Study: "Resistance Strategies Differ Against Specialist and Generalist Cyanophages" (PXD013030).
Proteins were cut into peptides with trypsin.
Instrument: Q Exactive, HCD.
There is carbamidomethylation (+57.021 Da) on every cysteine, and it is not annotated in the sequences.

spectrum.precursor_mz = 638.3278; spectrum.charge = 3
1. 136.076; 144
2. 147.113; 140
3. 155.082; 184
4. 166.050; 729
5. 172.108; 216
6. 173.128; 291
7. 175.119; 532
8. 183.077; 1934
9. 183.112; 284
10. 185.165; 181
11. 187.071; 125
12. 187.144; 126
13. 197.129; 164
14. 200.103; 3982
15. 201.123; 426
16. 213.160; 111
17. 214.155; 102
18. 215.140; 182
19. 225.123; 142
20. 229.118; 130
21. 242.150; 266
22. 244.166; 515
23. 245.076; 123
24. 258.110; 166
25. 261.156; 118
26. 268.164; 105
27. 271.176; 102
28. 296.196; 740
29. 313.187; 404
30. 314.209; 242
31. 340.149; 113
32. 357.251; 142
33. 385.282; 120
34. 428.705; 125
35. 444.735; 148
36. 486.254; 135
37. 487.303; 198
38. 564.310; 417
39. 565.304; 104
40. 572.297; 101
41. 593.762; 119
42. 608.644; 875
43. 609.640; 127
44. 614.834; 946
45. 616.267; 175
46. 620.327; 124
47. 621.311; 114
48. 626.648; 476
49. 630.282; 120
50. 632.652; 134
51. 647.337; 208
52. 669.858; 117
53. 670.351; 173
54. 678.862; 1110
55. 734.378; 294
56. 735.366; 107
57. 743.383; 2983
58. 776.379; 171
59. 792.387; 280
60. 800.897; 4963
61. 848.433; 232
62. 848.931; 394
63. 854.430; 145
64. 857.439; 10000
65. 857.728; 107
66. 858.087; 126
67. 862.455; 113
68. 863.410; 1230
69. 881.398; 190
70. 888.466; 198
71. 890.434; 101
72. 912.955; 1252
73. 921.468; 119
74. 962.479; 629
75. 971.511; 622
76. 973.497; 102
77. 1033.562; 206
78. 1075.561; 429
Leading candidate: AQLDEQTRPCNLAQLR - firm
Mods: only the fixed ones
Elemental formula: C78H133N27O27S
Mass error: +1.6 ppm
Bonds covered: 10 of 15
Neutral mass: 1911.962 Da
Order not shown by the fragments: P9-L12, A13-L15
Peak identities:
ion	m/z
y1	175.119
y4	487.303
y8	971.511
y8(2+)	486.254
y9(2+)	564.310
y10(2+)	614.834
y11(2+)	678.862
y12(2+)	743.383
y13(2+)	800.897
y14(2+)	857.439
y15(2+)	921.468
b2	200.103
b3	313.187
y2-NH3	271.176
y11-H2O(2+)	669.858
y11-NH3(2+)	670.351
y12-H2O(2+)	734.378
y13-NH3(2+)	792.387
y14-H2O(2+)	848.433
y14-NH3(2+)	848.931
y15-NH3(2+)	912.955
b2-NH3	183.077
a2	172.108
precursor-NH3(3+)	632.652
int(LD-CO)	201.123
int(QL-CO)	214.155
int(LD)	229.118
int(QL)	242.150
int(DE)	245.076
int(EQ)	258.110